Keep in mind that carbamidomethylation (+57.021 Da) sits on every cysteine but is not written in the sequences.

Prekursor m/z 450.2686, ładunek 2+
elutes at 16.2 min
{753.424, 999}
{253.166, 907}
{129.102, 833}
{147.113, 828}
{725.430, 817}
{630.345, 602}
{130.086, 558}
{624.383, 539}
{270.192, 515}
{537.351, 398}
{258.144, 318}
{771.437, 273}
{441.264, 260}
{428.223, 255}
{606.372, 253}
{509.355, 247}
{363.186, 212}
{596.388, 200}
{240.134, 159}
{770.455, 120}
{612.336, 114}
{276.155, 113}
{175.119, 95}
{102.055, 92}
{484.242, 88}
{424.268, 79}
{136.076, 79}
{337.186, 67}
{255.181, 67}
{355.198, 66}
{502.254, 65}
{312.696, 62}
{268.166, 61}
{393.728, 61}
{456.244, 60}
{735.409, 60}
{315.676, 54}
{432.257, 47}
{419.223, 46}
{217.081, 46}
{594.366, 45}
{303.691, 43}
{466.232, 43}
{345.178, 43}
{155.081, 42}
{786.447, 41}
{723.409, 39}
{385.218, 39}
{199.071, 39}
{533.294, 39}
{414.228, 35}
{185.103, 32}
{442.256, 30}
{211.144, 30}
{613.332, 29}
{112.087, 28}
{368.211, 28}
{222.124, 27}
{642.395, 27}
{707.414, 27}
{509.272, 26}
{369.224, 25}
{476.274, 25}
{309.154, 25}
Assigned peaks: 102.06: immonium E | 112.09: immonium R-NH3 | 129.10: y1-H2O | 130.09: y1-NH3 | 147.11: y1 | 155.08: int. PG | 199.07: int. SE-H2O | 217.08: int. SE | 253.17: b2-NH3 | 258.14: y2-H2O | 268.17: int. PGL | 270.19: b2 | 276.16: y2 | 303.69: b6-H2O^2 | 312.70: b6^2 | 315.68: y6^2 | 345.18: y3-H2O | 355.20: int. PGLS | 363.19: y3 | 368.21: b7-H2O^2 | 385.22: y7-NH3^2 | 393.73: y7^2 | 424.27: b4 | 441.26: precursor-H2O^2 | 476.27: y4 | 484.24: int. PGLSE | 509.36: a5 | 533.29: y5 | 537.35: b5 | 596.39: a6 | 606.37: b6-H2O | 612.34: y6-H2O | 624.38: b6 | 630.35: y6 | 725.43: a7 | 735.41: b7-H2O | 753.42: b7 | 786.45: y7
Peptide: LRPGLSEK
Confidence: 0.99
Molecular formula: C39H70N12O12 | Monoisotopic mass: 898.5236 Da | Explained intensity: 85% | Bonds covered: 7 of 7 | Measured neutral mass: 898.523 Da | Order taken from the database: none

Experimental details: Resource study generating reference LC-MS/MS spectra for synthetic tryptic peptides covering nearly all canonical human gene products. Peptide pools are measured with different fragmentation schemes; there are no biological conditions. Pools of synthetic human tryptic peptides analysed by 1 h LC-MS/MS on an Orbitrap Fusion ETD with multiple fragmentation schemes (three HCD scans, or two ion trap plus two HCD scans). Experimental condition: run type: standard. Fragment ions were generated by HCD. The sample consists of synthetic peptides.